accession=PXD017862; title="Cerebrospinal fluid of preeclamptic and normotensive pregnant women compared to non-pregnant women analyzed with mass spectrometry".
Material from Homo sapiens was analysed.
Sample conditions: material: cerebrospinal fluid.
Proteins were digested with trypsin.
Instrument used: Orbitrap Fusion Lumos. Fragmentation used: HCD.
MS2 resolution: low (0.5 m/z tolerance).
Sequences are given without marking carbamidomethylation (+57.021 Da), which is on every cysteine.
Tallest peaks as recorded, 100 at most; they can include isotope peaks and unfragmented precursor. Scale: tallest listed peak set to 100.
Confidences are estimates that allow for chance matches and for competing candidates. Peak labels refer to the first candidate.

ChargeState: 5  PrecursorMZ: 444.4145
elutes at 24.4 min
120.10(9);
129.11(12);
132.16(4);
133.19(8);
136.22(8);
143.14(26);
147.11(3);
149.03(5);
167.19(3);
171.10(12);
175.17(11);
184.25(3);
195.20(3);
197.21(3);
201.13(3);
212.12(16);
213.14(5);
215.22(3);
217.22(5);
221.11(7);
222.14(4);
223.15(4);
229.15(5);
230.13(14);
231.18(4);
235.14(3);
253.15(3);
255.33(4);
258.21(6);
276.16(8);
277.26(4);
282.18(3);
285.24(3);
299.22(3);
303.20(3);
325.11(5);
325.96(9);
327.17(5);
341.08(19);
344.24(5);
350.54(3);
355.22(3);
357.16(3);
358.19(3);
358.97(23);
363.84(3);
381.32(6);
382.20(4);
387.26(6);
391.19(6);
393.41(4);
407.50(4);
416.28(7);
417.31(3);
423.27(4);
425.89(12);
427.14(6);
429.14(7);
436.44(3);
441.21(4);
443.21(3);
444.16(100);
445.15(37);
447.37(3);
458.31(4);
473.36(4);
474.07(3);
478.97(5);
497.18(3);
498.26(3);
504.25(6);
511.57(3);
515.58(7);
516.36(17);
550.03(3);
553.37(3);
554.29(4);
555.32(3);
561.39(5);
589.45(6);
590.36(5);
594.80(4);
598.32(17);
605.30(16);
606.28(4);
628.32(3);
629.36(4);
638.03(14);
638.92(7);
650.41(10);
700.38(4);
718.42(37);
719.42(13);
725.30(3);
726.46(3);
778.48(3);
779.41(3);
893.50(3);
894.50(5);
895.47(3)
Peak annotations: 175.17 (y1 +R); 303.20 (y2 +K); 416.28 (y3 +L); 553.37 (y4 +H); 650.41 (y5 +P); 894.50 (y7 +DQ(deam)); 516.36 (y8++ +H); 425.89 (y10+++ +PF); 718.42 (y11++ +C); 230.13 (b2 +TQ); 441.21 (b4 +PN); 554.29 (b5 +L); 285.24 (y2-H2O); 212.12 (b2-H2O); 299.22 (a3); 120.10 (Imm-F); 895.47 (y7 iso1)
Proposed sequence: TQPNLDNCPFHDQ(deam)PHLKR
Confidence in the match: fairly confident, 90%
Formula: C95H144N30O30S; Theoretical neutral mass: 2217.0385 Da; Observed mass: 2217.036 Da; Order taken from the database: T1-Q2, P3-N4, D6-N7, P9-F10, D12-Q13